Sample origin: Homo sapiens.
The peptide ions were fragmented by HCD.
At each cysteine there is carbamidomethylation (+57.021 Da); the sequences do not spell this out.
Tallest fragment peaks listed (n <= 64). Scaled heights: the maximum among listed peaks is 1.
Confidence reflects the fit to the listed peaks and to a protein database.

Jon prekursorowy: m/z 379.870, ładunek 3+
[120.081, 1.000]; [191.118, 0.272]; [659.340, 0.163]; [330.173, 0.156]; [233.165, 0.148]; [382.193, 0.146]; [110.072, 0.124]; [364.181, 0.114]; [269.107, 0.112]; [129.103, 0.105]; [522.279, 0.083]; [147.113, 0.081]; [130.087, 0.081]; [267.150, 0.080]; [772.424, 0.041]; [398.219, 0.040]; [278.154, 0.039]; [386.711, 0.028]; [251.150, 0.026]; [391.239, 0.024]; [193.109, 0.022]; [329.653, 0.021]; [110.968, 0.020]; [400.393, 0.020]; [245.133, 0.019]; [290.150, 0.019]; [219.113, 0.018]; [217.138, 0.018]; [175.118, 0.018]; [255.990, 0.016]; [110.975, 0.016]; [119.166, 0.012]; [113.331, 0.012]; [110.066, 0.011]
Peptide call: AFFLHMLMK
Chance of being right: 99%
Chemical formula: C55H84N12O10S2; Cleavages seen: 7 of 8; Species: Homo sapiens; Order taken from the database: A1-F2
Explained peaks:
[120.081, 1.000] = immonium F; [191.118, 0.272] = a2; [659.340, 0.163] = y5; [330.173, 0.156] = y5++; [233.165, 0.148] = ?; [382.193, 0.146] = LHM internal; [110.072, 0.124] = immonium H; [364.181, 0.114] = ?; [269.107, 0.112] = HM internal; [129.103, 0.105] = y1-H2O; [522.279, 0.083] = y4; [147.113, 0.081] = y1; [130.087, 0.081] = y1-NH3; [267.150, 0.080] = ?; [772.424, 0.041] = y6; [398.219, 0.040] = FLH internal; [278.154, 0.039] = y2; [386.711, 0.028] = y6++; [251.150, 0.026] = LH internal; [391.239, 0.024] = y3; [193.109, 0.022] = ?; [329.653, 0.021] = ?; [110.968, 0.020] = ?; [400.393, 0.020] = ?; [245.133, 0.019] = ML internal; [290.150, 0.019] = ?; [219.113, 0.018] = b2; [217.138, 0.018] = ML-CO internal; [175.118, 0.018] = ?; [255.990, 0.016] = ?; [110.975, 0.016] = ?; [119.166, 0.012] = ?; [113.331, 0.012] = ?; [110.066, 0.011] = ?